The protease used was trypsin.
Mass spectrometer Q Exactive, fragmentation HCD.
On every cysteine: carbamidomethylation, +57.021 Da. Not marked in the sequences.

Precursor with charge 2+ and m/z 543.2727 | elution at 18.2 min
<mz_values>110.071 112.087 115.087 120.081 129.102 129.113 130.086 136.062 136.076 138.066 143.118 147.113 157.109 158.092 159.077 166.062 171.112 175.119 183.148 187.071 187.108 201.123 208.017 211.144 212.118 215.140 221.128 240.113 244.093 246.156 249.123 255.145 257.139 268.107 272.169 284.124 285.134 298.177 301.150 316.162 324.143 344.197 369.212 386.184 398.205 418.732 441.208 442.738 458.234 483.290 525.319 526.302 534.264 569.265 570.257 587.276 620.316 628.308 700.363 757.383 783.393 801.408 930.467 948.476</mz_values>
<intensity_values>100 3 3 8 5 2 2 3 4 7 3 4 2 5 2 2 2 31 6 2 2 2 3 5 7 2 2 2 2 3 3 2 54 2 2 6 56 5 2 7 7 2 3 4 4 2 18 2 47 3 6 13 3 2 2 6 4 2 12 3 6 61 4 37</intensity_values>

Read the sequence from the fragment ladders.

With m/z 543.2727 and charge 2+, the precursor has a neutral mass of 1084.531 Da.

Reading the y ions from the C-terminus, with water plus a proton (19.018) as the start:
y1 175.119: +156.101 = R
y ion 458.234: +283.115 = tentatively P + W, order unknown
y ion 587.276: +129.042 = E
y ion 700.363: +113.087 = L/I
y ion 801.408: +101.045 = T
y ion 948.476: +147.068 = F
Taking the last y ion from MH+ leaves 137.06 = H

b ladder, read from the N-terminal end, beginning with a proton (1.007):
b2 285.134: +284.127 = tentatively F + H, order unknown
b3 386.184: +101.050 = T
b5 628.308: +242.124 = tentatively E + L/I, or K + N, order unknown

From these steps alone: HFTLE(283.115 Da)R. I and L are not distinguished.

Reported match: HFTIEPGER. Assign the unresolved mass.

- PGE: calculated 283.117, observed 283.115
Calculated mass 1084.530 Da; observed 1084.531 Da.

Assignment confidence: high
What each peak is: imm H (110.071), imm R-NH3 (112.087), imm F (120.081), imm R (129.113), y1-H2O (157.109), y1-NH3 (158.092), internal GE-CO (159.077), y1 (175.119), internal GE (187.071), internal TI (215.140), internal FT-CO (221.128), internal FT (249.123), a2 (257.139), internal EPG (284.124), b2 (285.134), b3 (386.184), y4-NH3 (441.208), y4 (458.234), p-H2O^2 (534.264), y5-H2O (569.265), y5 (587.276), b5 (628.308), y6 (700.363), y7-H2O (783.393), y7 (801.408), y8-H2O (930.467), y8 (948.476)